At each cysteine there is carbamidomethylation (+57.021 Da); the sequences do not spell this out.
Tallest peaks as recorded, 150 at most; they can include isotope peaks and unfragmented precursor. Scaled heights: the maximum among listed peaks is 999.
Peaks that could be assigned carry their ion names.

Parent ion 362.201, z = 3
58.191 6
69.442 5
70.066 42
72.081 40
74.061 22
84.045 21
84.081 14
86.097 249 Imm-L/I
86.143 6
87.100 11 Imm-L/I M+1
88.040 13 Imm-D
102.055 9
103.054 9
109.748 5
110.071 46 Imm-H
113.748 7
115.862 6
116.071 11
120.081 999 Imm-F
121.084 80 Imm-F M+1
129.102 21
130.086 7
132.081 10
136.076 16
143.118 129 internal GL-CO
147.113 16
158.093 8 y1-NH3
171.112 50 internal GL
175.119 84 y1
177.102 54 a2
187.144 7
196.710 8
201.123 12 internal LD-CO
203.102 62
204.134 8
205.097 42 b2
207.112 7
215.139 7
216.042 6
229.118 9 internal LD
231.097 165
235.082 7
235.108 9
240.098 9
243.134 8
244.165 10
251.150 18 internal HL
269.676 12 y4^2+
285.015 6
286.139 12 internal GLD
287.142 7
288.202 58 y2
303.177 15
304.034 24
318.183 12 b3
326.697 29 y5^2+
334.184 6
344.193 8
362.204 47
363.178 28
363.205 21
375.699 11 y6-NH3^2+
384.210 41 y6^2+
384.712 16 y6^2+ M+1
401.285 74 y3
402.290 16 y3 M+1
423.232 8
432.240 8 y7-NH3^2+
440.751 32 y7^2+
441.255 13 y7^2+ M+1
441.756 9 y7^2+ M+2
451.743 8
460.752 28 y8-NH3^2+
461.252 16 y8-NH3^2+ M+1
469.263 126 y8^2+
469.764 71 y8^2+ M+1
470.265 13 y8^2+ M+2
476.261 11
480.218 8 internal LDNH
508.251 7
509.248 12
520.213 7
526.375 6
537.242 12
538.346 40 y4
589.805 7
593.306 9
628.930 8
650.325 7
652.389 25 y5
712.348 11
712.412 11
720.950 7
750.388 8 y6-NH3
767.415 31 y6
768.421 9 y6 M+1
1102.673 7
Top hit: FGLDNHLLR (near certain, 99%)
Modified residues: none | Elemental formula: C49H77N15O13 | Calculated mass: 1083.5825 Da | Intensity explained: 74% | Bond coverage: 8 of 8 | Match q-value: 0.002 | Species: Cryptococcus neoformans

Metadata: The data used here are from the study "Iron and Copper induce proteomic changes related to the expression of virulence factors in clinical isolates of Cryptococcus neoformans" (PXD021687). The sample was prepared from Cryptococcus neoformans VNI. Digestion enzyme: trypsin. Analysis was carried out on Q Exactive HF.